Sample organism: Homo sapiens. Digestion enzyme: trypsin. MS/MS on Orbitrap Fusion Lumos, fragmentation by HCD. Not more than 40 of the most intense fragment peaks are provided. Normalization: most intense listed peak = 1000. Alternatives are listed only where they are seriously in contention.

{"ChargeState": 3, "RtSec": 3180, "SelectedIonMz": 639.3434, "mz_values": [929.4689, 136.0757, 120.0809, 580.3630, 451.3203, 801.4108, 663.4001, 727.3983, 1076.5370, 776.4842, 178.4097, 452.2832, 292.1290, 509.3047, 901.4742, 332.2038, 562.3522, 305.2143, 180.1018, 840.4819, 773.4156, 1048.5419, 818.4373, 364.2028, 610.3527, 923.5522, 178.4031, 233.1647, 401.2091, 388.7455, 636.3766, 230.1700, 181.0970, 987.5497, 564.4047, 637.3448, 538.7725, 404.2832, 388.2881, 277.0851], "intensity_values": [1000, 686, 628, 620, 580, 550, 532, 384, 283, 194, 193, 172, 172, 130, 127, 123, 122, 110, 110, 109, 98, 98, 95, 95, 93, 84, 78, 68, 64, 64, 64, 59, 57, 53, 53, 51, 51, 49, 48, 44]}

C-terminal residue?
Lysine, i.e. K.

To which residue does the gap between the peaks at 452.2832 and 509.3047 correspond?
Gap of 57.0215 observed, consistent with residue mass 57.0215 for glycine (G).

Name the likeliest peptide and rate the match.
[TMTpro]-FGEYQFLM[Oxidation]EK[TMTpro] (prob. 0.99)

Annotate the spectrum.
451.3203: y(1), 580.3630: y(2), 727.3983: y(3), 364.2028: y(3)^2, 840.4819: y(4), 987.5497: y(5), 452.2832: b(1), 509.3047: b(2), 801.4108: b(4), 929.4689: b(5), 1076.5370: b(6), 562.3522: y(2)-18, 663.4001: y(3)-64, 332.2038: y(3)-64^2, 776.4842: y(4)-64, 923.5522: y(5)-64, 610.3527: a(3), 773.4156: a(4), 901.4742: a(5), 1048.5419: a(6), 277.0851: M[Oxidation]E internal, 292.1290: YQ internal, 120.0809: immonium F, 136.0757: immonium Y, 305.2143: whole tag

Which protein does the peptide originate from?
TRAF-interacting protein with FHA domain-containing protein A (TIFA, Q96CG3), residues 119 to 128.

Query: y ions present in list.
y1, y2, y3, y4 and y5.